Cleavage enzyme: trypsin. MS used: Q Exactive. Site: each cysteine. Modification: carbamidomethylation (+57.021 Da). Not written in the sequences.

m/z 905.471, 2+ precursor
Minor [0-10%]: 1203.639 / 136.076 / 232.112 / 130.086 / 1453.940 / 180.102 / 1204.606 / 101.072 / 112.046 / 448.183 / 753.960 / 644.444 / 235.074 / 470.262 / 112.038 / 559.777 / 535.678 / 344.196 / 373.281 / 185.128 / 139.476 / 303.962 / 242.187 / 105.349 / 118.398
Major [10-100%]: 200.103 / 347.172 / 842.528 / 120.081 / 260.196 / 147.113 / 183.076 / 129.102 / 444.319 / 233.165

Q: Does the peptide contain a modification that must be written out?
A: Yes. The peptide carries the following: oxidation on M5.

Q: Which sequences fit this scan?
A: AQFIM(ox)SCNPTSLAILK (confident, 99%)

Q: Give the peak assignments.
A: 200.103: b2, 347.172: b3, 842.528: y8, 120.081: F immonium, 260.196: y2, 147.113: y1, 183.076: b2-NH3, 129.102: y1-H2O, 444.319: y4, 1203.639: y11, 130.086: y1-NH3, 101.072: Q immonium, 235.074: M(ox)S internal, 470.262: PTSLA internal, 373.281: y3, 185.128: LA internal, 242.187: y2-H2O

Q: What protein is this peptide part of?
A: Glycine dehydrogenase subunit 1 (gcvP1, S5ZVJ8, Treponema pedis), residues 225 to 240.

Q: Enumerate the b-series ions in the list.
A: b2 and b3.

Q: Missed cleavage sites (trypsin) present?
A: None were missed.